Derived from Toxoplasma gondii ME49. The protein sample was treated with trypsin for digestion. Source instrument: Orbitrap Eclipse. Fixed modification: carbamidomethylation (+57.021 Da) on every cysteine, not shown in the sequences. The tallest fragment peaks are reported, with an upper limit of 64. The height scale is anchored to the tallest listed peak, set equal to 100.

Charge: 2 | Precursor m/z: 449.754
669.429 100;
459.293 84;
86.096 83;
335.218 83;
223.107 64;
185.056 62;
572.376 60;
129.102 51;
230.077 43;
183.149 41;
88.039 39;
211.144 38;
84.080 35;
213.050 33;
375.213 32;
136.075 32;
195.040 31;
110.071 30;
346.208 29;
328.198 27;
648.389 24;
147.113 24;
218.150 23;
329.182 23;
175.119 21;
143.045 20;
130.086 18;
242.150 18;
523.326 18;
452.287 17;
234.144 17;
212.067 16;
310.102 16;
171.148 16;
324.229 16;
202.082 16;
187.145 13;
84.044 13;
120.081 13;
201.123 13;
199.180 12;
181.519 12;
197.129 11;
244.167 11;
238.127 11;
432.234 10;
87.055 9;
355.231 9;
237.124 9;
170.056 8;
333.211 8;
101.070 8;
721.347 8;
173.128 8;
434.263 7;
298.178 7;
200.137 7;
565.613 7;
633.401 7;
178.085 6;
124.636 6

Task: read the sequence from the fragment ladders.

The neutral mass is 897.493 Da for the 2+ precursor at m/z 449.754.

y-ion series, C-terminus onward, starting at 19.018 (water plus a proton):
y1 147.113: +128.095 = K
y2 218.150: +71.037 = A
y3 346.208: +128.058 = Q
y4 459.293: +113.085 = L/I
y5 572.376: +113.083 = L/I
y6 669.429: +97.053 = P
Remaining mass between the last y ion and MH+: 229.07 = a mass that would fit D + N

These steps get as far as [229.07 Da]PLLQAK, leaving the gaps open. L stands for leucine or isoleucine, which have the same mass.

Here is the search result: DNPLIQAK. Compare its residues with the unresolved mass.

DN weighs 229.070, for the gap of 229.07.
The whole peptide comes to 897.492 Da, against 897.493 measured.

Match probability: 0.99
Interpreted peaks: 147.113 is y(1), 218.150 is y(2), 346.208 is y(3), 459.293 is y(4), 572.376 is y(5), 669.429 is y(6), 335.218 is y(6)(2+), 230.077 is b(2), 129.102 is y(1)-H2O, 130.086 is y(1)-NH3, 201.123 is y(2)-NH3, 328.198 is y(3)-H2O, 329.182 is y(3)-NH3, 212.067 is b(2)-H2O, 213.050 is b(2)-NH3, 310.102 is b(3)-NH3, 88.039 is a(1), 202.082 is a(2), 183.149 is internal PL-CO, 211.144 is internal PL, 242.150 is internal IQ, 324.229 is internal PLI, 355.231 is internal LIQ, 452.287 is internal PLIQ, 523.326 is internal PLIQA, 84.044 is imm(Q-NH3), 84.080 is imm(K-NH3), 86.096 is imm(L/I), 87.055 is imm(N), 101.070 is imm(Q)